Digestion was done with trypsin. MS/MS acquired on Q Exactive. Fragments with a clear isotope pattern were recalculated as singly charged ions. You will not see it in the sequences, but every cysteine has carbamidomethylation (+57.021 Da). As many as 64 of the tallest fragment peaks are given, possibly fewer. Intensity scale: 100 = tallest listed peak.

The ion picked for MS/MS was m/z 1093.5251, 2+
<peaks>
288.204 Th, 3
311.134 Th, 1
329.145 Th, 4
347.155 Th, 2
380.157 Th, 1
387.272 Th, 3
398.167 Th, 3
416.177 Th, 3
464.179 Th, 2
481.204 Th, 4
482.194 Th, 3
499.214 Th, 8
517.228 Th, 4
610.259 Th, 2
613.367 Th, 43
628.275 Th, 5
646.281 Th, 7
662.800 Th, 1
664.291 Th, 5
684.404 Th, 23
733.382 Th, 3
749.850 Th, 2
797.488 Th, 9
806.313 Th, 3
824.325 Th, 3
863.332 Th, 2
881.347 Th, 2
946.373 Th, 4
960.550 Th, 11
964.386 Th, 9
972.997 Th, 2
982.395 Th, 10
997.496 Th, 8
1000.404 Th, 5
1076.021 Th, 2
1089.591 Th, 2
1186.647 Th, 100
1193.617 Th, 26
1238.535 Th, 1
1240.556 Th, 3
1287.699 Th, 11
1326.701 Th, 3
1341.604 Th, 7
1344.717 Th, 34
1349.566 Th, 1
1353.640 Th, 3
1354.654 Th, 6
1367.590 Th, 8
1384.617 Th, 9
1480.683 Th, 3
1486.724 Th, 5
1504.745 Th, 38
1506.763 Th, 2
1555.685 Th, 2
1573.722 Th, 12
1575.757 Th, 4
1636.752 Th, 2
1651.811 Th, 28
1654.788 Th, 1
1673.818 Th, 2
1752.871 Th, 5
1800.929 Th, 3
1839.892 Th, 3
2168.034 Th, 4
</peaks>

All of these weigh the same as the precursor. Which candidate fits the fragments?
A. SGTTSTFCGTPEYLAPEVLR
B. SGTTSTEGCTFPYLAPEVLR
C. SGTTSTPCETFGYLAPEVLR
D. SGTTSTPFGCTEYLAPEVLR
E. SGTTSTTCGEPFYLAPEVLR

The answer is A, SGTTSTFCGTPEYLAPEVLR. Matched ions (b and y): 16 for A, 14 for B, 10 for C, 11 for D and 11 for E.

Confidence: 0.99
Labelled peaks:
288.204: y2
329.145: b4-18
347.155: b4
387.272: y3
416.177: b5-18
517.228: b6-18
613.367: y5
664.291: b7-18
684.404: y6
797.488: y7
824.325: b8-18
881.347: b9-18
960.550: y8
982.395: b10-18
1000.404: b10
1089.591: y9
1186.647: y10
1287.699: y11
1326.701: y12-18
1344.717: y12
1486.724: y13-18
1504.745: y13
1555.685: b15-18
1651.811: y14
1752.871: y15
1839.892: y16